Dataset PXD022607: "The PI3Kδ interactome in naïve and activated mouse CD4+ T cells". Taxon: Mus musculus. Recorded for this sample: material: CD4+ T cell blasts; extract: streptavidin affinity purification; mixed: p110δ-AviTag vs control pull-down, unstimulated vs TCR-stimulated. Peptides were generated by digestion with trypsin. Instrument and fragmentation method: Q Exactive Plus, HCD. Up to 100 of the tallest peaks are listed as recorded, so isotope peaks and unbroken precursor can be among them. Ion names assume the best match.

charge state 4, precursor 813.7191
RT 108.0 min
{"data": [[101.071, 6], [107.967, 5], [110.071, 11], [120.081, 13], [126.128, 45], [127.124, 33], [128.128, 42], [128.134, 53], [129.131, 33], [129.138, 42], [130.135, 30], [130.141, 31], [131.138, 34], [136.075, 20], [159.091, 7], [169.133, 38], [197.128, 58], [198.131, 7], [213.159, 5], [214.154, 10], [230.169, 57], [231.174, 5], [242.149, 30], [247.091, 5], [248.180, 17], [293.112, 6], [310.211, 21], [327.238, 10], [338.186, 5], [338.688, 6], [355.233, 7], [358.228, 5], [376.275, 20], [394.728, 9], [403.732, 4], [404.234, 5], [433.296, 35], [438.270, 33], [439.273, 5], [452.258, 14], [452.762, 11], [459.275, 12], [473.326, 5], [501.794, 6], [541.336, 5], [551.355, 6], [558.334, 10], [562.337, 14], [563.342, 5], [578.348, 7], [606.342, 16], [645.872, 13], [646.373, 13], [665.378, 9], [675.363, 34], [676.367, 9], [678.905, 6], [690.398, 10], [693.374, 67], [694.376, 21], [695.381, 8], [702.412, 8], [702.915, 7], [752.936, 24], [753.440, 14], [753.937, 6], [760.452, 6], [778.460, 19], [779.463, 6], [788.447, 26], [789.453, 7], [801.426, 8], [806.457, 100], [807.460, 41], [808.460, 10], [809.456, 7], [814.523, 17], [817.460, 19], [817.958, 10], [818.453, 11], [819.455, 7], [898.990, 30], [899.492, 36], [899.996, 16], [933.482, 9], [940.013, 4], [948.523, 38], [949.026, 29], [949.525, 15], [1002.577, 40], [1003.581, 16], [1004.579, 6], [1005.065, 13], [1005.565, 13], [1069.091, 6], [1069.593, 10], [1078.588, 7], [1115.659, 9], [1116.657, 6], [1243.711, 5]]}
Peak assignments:
- 376.275: y1
- 433.296: y2
- 562.337: y3
- 690.398: y4
- 933.482: y6
- 645.872: y7²⁺
- 702.412: y8²⁺
- 752.936: y9²⁺
- 817.460: y10²⁺
- 898.990: y11²⁺
- 948.523: y12²⁺
- 1005.065: y13²⁺
- 1069.091: y14²⁺
- 459.275: b3
- 606.342: b4
- 693.374: b5
- 806.457: b6
- 1002.577: b8
- 1115.659: b9
- 1243.711: b10
- 801.426: y5-NH3
- 940.013: y12-NH3²⁺
- 675.363: b5-H2O
- 788.447: b6-H2O
- 578.348: a4
- 665.378: a5
- 778.460: a6
- 169.133: internal PV-CO
- 197.128: internal PV
- 213.159: internal VI
- 214.154: internal IQ-CO
- 242.149: internal IQ
- 293.112: internal YE
- 310.211: internal IPV
- 355.233: internal IQI
- 438.270: internal PVIQ
- 551.355: internal PVIQI
- 101.071: imm. Q
- 120.081: imm. F
- 136.075: imm. Y
- 230.169: cleaved tag
- 126.128: reporter ion
- 127.124: reporter ion
- 128.128: reporter ion
- 128.134: reporter ion
- 129.131: reporter ion
- 129.138: reporter ion
- 130.135: reporter ion
- 130.141: reporter ion
- 131.138: reporter ion
- 198.131: internal PV isotope
- 231.174: cleaved tag isotope
- 439.273: internal PVIQ isotope
- 563.342: y3 isotope
- 646.373: y7²⁺ isotope
- 676.367: b5-H2O isotope
- 694.376: b5 isotope
- 695.381: b5 2nd isotope
- 702.915: y8²⁺ isotope
- 753.440: y9²⁺ isotope
- 753.937: y9²⁺ 2nd isotope
- 779.463: a6 isotope
- 789.453: b6-H2O isotope
- 807.460: b6 isotope
- 808.460: b6 2nd isotope
- 817.958: y10²⁺ isotope
- 818.453: y10²⁺ 2nd isotope
- 899.492: y11²⁺ isotope
- 899.996: y11²⁺ 2nd isotope
- 949.026: y12²⁺ isotope
- 949.525: y12²⁺ 2nd isotope
- 1003.581: b8 isotope
- 1004.579: b8 2nd isotope
- 1005.565: y13²⁺ isotope
- 1069.593: y14²⁺ isotope
- 1116.657: b9 isotope
Best match: [TMT6plex]-TGAFSIPVIQIVYETLK[TMT6plex]DQQEGK[TMT6plex]
P(correct): 99%
Close rivals: none in contention
Calculated mass: 3250.8422 Da
Precursor error: +1.6 ppm
Explained intensity: 89%
Bond coverage: 18 of 22
Source protein: ATP-dependent RNA helicase DDX1 (Ddx1, Q91VR5)
Location: 53-75
Observed mass: 3250.847 Da
Residues whose order the peaks leave open: T1-A3, P7-V8, D18-Q19